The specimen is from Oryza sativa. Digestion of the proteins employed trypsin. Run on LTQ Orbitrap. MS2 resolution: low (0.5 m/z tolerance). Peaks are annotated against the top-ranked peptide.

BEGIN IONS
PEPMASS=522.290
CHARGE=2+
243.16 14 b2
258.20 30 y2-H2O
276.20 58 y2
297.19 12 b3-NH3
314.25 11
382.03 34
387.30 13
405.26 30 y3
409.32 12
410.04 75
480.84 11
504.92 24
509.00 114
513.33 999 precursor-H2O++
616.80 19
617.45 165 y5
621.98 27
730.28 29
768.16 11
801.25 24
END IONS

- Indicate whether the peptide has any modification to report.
  None to report.

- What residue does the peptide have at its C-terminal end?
  It is lysine (K).

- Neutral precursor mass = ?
  1042.565 Da [(m/z − 1.00728) × 2].

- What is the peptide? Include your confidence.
  QNAIVLEEK
Conf.: 99%

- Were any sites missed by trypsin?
  Count: 0.